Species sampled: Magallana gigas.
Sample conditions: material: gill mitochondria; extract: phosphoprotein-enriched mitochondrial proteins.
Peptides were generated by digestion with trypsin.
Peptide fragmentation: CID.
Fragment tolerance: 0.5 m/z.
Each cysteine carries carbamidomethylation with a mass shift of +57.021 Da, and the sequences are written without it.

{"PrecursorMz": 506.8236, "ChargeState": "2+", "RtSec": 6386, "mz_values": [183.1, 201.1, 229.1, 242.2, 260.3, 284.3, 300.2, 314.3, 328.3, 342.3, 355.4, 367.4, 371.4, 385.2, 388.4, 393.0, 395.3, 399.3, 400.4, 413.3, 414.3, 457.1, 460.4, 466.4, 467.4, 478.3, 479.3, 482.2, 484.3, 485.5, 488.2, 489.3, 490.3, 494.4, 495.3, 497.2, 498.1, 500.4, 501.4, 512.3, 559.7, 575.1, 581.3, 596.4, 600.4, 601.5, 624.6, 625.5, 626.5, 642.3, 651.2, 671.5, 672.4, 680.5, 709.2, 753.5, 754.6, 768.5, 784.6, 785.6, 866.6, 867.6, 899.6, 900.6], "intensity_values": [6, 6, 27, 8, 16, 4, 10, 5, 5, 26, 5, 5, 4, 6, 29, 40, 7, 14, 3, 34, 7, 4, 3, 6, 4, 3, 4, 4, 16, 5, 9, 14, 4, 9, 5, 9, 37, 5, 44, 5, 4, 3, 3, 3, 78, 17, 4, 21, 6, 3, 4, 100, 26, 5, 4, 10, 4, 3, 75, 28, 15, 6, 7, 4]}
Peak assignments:
260.3 y2 +IK
388.4 y3 +Q
501.4 y4 +L
600.4 y5 +V
671.5 y6 +A
784.6 y7 +I
393.0 y7 2+
899.6 y8 +D
229.1 b2 +LD
342.3 b3 +I
413.3 b4 +A
512.3 b5 +V
625.5 b6 +L
753.5 b7 +Q
866.6 b8 +I
242.2 y2-H2O
395.3 b4-H2O
494.4 b5-H2O
201.1 a2
314.3 a3
484.3 y4-NH3 or a5
498.1 prec-H2O 2+
414.3 b4 isotope
601.5 y5 isotope
626.5 b6 isotope
672.4 y6 isotope
754.6 b7 isotope
785.6 y7 isotope
867.6 b8 isotope
900.6 y8 isotope
Suggested sequence: LDIAVLQIK
Confidence: 99%
PTMs: none; Chemical formula: C47H85N11O13; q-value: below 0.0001; Neutral mass: 1011.633 Da; Residues the ladder does not order: none